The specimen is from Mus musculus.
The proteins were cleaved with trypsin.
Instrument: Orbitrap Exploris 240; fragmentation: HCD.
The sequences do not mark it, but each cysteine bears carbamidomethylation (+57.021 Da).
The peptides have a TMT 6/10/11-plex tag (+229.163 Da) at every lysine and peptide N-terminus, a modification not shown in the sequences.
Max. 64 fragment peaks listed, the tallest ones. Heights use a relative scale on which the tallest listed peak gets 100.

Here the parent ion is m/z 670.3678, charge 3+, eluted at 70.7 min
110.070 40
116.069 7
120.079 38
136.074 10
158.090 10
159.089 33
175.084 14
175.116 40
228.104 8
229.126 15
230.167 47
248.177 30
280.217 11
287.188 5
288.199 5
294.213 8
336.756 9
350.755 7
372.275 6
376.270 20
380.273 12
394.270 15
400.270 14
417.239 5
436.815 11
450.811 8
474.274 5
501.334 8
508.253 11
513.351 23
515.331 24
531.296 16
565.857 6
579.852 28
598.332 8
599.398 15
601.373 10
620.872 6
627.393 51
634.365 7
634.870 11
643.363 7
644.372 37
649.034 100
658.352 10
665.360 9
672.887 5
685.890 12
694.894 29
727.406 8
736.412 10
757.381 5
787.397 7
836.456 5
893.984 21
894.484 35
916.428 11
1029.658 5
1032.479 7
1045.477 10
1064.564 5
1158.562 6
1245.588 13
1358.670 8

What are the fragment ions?
175.116 y1, 288.199 y2, 474.274 y3, 294.213 b1++, 350.755 b2++, 394.270 b3++, 450.811 b4++, 1029.658 b5, 515.331 b5++, 579.852 b6++, 644.372 b7++, 694.894 b8++, 158.090 y1-NH3, 229.126 y3-NH3++, 787.397 y6-CH4SO, 1045.477 y8-CH4SO, 1158.562 y9-CH4SO, 1245.588 y10-CH4SO, 1358.670 y11-CH4SO, 685.890 b8-H2O++, 649.034 parent-CH4SO+++, 159.089 Imm-W, 230.167 cleaved tag

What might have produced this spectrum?
1) KLSLEEETM[Oxidation]WLR (firm, 99%)

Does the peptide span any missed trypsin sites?
The chain stayed uncut after K1, which makes 1.

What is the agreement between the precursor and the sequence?
Against the calculated m/z of 670.3762, the error is -12.6 ppm.

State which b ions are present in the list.
b1, b2, b3, b4, b5, b6, b7 and b8.

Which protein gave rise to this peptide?
N-alpha-acetyltransferase 25, NatB auxiliary subunit (Naa25, Q8BWZ3), residues 677 to 688.